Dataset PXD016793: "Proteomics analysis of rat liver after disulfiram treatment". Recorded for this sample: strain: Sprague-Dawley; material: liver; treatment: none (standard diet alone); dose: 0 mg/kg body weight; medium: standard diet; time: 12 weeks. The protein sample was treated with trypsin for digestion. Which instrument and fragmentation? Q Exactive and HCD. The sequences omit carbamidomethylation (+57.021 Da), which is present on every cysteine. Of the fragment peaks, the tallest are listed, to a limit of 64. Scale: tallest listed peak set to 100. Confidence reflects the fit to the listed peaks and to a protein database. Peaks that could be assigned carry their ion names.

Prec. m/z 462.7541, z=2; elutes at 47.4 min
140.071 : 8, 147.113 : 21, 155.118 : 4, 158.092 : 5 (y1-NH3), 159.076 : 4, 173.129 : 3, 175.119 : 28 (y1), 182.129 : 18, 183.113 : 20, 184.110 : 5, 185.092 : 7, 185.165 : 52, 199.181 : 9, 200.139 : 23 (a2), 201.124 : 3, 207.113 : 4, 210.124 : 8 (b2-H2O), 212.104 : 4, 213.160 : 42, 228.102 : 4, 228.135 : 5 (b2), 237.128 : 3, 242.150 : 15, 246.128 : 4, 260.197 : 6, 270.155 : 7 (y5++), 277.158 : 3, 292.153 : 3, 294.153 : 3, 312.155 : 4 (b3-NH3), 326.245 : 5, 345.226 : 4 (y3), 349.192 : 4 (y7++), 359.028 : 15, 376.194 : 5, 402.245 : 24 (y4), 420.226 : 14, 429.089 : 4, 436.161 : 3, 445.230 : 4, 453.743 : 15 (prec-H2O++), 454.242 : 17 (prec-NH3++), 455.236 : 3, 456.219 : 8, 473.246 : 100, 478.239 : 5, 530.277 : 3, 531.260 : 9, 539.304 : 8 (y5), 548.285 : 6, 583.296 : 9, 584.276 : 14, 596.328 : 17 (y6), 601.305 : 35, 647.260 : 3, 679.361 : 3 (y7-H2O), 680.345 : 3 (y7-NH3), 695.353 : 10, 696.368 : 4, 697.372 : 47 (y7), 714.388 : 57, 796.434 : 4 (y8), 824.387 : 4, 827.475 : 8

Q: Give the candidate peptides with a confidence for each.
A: QVTGHGGLR
Est. probability: 0.99